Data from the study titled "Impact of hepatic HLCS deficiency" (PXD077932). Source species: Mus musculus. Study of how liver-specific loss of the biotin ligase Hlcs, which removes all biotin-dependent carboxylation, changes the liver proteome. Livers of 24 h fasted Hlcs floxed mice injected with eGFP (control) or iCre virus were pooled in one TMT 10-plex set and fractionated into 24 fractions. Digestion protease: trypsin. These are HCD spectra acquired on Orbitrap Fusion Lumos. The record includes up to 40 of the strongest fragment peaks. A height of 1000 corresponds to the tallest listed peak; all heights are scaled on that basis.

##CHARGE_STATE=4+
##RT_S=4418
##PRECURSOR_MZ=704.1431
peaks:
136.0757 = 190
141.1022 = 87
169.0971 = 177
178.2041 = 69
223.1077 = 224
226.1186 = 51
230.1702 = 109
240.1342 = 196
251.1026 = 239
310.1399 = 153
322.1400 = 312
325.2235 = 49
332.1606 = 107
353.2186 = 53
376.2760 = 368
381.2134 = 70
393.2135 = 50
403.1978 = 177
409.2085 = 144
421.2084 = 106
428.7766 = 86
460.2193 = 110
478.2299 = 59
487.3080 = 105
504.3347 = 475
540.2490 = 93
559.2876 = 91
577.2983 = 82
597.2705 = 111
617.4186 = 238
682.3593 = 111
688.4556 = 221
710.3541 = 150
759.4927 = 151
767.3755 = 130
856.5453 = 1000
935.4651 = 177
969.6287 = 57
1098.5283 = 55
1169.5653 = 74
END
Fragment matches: 376.2760 (y1); 504.3347 (y2); 617.4186 (y3); 688.4556 (y4); 759.4927 (y5); 856.5453 (y6); 428.7766 (y6(2+)); 969.6287 (y7); 251.1026 (b2); 322.1400 (b3); 421.2084 (b4); 577.2983 (b6); 487.3080 (y2-NH3); 403.1978 (b4-H2O); 559.2876 (b6-H2O); 223.1077 (a2); 393.2135 (a4); 141.1022 (internal PA-CO); 169.0971 (internal PA); 226.1186 (internal GPA); 240.1342 (internal PAA); 310.1399 (internal PPD); 332.1606 (internal PAY); 353.2186 (internal VGVP); 409.2085 (internal VPPD); 540.2490 (internal PPDVM); 597.2705 (internal PPDVMG); 136.0757 (Imm-Y); 230.1702 (whole tag)
Peptide call: SYAVVGVPPDVMGIGPAYAIPAALQK[+229.1629]
Reliability: high
Close rivals: -
PTMs: a TMT 6/10/11-plex tag on K26 | Monoisotopic mass: 2812.5400 Da | Matched intensity: 84% | Bonds covered: 11 of 25 | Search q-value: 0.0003 | Neutral mass: 2812.543 Da